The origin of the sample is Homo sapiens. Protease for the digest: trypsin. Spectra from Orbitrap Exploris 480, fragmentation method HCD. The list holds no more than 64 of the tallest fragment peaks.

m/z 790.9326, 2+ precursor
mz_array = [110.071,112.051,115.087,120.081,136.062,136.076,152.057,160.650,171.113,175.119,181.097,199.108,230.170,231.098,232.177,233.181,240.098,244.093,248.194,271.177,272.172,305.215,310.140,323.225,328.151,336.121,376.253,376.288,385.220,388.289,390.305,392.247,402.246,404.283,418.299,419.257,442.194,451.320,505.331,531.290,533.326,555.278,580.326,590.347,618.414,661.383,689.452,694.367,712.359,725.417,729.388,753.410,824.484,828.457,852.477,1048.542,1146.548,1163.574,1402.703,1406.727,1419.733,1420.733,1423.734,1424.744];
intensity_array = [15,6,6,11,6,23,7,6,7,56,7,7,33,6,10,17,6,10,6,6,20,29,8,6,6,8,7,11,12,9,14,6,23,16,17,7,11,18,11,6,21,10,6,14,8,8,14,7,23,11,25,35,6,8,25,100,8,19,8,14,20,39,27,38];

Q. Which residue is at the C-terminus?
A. R (arginine).

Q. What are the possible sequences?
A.
1. [+304.2071]-LDGYVPTENLR [confident]

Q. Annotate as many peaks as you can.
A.
175.119 → y1 +R
402.246 → y3 +NL
531.290 → y4 +E
729.388 → y6 +PT
828.457 → y7 +V
1048.542 → y9 +GY
1163.574 → y10 +D
418.299 → b1 +[+304.2071]-L
533.326 → b2 +D
590.347 → b3 +G
753.410 → b4 +Y
852.477 → b5 +V
271.177 → y2-NH3
385.220 → y3-NH3
712.359 → y6-NH3
1146.548 → y10-NH3
390.305 → a1
505.331 → a2
725.417 → a4
824.484 → a5
171.113 → int PT-CO
181.097 → int PT-H2O
199.108 → int PT
231.098 → int TE
244.093 → int EN
310.140 → int PTE-H2O
328.151 → int PTE
336.121 → int DGY
442.194 → int PTEN
555.278 → int PTENL
136.076 → imm Y
305.215 → intact tag